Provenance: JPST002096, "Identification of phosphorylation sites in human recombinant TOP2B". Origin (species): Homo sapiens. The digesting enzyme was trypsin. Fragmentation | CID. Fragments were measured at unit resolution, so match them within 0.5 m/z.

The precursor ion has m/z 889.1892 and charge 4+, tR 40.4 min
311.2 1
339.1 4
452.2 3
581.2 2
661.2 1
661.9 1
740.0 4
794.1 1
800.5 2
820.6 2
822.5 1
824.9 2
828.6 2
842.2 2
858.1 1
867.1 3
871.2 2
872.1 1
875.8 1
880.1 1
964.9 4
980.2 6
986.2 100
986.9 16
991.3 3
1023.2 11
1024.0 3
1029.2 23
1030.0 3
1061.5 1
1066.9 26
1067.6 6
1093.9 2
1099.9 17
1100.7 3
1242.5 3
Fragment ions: 339.1 = b3-H2O | 452.2 = b4-H2O | 828.6 = y22+++ | 867.1 = y23+++ | 986.2 = y26+++ | 991.3 = y17++ | 1023.2 = y27-H2O+++ or y27-NH3+++ | 1029.2 = y27+++ | 1066.9 = y28+++ | 1099.9 = y29+++ | 1242.5 = y22++
Proposed peptide: EQVLEPM(+15.99)LN(+0.98)GTDKTPALISDYKEYHTDTTVK
P(correct): 45%
Also possible: EQVLEPM(+15.99)LNGTDKTPALISDYKEYHTDTTVK picked at isotope +1 (confidence 10%)
Either deamidation, or the instrument picked a heavier isotope.
Measured neutral mass: 3552.728 Da